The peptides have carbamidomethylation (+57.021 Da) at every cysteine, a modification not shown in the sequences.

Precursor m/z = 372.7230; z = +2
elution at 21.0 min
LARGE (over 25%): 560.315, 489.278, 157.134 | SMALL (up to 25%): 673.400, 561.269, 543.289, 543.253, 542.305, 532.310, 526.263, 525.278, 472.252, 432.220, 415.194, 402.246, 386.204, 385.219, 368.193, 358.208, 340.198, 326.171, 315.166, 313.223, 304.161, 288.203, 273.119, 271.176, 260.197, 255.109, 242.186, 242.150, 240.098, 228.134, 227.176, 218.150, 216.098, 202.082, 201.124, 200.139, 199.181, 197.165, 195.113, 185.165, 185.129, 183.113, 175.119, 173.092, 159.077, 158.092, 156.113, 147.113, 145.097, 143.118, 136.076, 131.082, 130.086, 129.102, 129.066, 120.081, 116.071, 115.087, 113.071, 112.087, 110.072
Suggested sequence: ALASNLR
P(correct): 0.99
Other candidates: none
Error: +3.3 ppm
Bonds covered: 6 of 6
Source protein: Aldehyde dehydrogenase, dimeric NADP-preferring (Aldh3a1, P47739)
Position in protein: 47-53
Labelled peaks:
mz,ion
175.119,y1 +R
288.203,y2 +L
402.246,y3 +N
489.278,y4 +S
560.315,y5 +A
673.400,y6 +L
185.129,b2 +AL
158.092,y1-NH3
271.176,y2-NH3
385.219,y3-NH3
472.252,y4-NH3
542.305,y5-H2O
543.289,y5-NH3
157.134,a2
131.082,internal AS-CO
159.077,internal AS
200.139,internal NL-CO
202.082,internal SN
228.134,internal NL
255.109,internal ASN-H2O
273.119,internal ASN
315.166,internal SNL
386.204,internal LASN
112.087,imm(R-NH3)

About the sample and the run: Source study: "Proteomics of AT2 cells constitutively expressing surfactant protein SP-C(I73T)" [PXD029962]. The sample under study is from Mus musculus. AT2 cells isolated, proteins extracted by MPLEx, reduced, alkylated, trypsin digested, C18 desalted; nanoLC (70 cm C18) on Q Exactive HF-X, data-dependent HCD, label-free. Sample details: strain: C57BL/6J; material: isolated lung alveolar type 2 cells; genotype: Sftpc I73T knock-in with Emc3 deletion in AT2 cells (I73T/CreERT;Emc3 flox/flox). Protein cleavage by trypsin. Dissociation method: HCD.